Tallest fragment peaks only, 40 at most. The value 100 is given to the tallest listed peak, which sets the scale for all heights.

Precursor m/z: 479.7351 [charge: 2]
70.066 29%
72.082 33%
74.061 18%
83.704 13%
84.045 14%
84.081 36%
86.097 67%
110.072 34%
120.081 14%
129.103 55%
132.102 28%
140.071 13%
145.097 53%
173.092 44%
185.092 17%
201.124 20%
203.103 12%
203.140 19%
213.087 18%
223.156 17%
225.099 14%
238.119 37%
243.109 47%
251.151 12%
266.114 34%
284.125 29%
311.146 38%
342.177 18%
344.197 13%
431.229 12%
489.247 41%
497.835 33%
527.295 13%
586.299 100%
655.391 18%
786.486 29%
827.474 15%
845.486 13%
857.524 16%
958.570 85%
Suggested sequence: ETAAPFVSH - 99%
Modifications: none
Molecular formula: C43H63N11O14
Calculated mass: 957.4556 Da
Precursor mass error: +0.1 ppm
Intensity explained: 38%
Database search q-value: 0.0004
From protein: Protein phosphatase Slingshot homolog 2 (SSH2, Q76I76)
Location: 1112-1120
Protein's organism: Homo sapiens
Stretches of unproven order: E1-A4, S8-H9
What each peak is: y2 (243.109), y3 (342.177), y4 (489.247), y5 (586.299), y2-H2O (225.099), b2-H2O (213.087), b3-H2O (284.125), a2 (203.103), internal PFV (344.197), internal PFVS (431.229), imm P (70.066), imm V (72.082), imm T (74.061), imm E-H2O (84.045), imm H (110.072), imm F (120.081)

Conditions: In terms of species, the sample is from Homo sapiens. The sample: material: leukemic blasts; clinical group: acute myeloid leukemia; extract: MHC class I peptides. Digestion: none; peptides measured without protease treatment. The instrument in this experiment was Q Exactive HF.